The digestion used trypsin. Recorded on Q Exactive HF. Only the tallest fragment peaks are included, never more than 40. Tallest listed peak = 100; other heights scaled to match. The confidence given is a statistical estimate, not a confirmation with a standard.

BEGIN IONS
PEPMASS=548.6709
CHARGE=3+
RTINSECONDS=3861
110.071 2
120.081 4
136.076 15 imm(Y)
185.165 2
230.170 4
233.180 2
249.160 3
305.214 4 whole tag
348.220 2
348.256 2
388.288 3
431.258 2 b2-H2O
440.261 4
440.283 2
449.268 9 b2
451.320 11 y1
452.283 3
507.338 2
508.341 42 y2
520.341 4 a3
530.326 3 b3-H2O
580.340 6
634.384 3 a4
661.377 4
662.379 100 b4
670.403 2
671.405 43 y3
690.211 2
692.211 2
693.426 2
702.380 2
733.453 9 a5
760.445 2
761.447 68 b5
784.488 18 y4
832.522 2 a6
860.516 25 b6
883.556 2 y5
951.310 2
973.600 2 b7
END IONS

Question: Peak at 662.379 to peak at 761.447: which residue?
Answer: The gap amounts to 99.068; the matching residue is valine (V) at residue mass 99.068.

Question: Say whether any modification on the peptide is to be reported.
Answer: Yes, modified as follows: a TMTpro tag on the N-terminus and a TMTpro tag on K10.

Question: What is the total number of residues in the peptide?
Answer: 10 residues long.

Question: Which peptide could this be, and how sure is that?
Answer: (+304.21)-GSVNVVIYGK(+304.21) [confident, 99%]